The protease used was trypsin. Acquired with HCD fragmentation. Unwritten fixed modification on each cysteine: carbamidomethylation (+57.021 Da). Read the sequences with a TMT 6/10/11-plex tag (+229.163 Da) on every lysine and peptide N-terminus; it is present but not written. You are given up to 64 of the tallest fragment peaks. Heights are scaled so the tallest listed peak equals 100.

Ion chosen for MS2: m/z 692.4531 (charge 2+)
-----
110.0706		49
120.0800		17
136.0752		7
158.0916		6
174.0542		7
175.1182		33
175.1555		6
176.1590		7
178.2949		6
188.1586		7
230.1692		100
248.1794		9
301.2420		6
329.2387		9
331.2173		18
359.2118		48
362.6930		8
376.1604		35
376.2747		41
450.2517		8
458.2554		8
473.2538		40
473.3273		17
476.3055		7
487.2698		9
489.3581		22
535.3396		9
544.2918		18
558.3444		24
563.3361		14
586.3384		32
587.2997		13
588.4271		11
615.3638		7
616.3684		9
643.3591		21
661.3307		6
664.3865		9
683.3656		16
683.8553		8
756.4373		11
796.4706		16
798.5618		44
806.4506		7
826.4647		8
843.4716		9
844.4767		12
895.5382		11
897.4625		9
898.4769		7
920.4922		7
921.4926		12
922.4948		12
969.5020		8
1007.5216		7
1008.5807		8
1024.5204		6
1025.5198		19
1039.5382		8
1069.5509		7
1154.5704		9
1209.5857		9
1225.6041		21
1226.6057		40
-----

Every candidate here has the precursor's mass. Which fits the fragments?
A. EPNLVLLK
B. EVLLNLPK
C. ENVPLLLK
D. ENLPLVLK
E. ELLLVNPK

D fits best.

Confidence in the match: very high, 98%
What each peak is: whole tag 230.17; b(1) 359.21; y(5) 798.56; y(1) 376.27; b(2) 473.25; b(3) 586.34; a(3) 558.34; y(2) 489.36; a(1) 331.22; b(5) 796.47; y(3) 588.43; b(6) 895.54